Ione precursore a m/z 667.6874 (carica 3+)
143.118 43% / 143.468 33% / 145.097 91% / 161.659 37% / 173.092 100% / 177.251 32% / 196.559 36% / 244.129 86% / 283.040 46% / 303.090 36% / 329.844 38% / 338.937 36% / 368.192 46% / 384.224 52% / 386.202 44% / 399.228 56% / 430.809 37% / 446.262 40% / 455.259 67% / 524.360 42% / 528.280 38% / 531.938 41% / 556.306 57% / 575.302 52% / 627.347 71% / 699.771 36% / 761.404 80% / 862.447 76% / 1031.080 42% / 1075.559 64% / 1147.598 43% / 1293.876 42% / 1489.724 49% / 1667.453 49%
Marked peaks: 446.262 y4, 575.302 y5, 761.404 y7, 862.447 y8, 1075.559 y11, 173.092 b2, 244.129 b3, 386.202 b5, 556.306 b7, 627.347 b8, 368.192 b5-H2O, 145.097 a2
Candidate sequences:
  TAAAAVAAAVEAAATSVEEAVK: 0.90
Modified residues: none | Elemental formula: C85H145N23O32 | Precursor error: -1.1 ppm | Explained intensity: 46% | Backbone bonds with an ion: 10 of 21 | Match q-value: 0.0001 | From protein: S100 calcium binding protein U (s100u, A0A671UU33) | Taxon: Sparus aurata | Residues the ladder does not order: T1-A2, V6-A7, A9-E11, S16-V17, E19-K22

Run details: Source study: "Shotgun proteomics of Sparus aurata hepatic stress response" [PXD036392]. The sample was sourced from Sparus aurata. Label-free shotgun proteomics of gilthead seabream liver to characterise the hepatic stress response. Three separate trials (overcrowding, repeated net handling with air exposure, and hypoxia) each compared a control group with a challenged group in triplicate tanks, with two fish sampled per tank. Conditions of this sample: material: liver; trial: overcrowding; time: 54 days. Digestion enzyme: trypsin. Instrument | Q Exactive.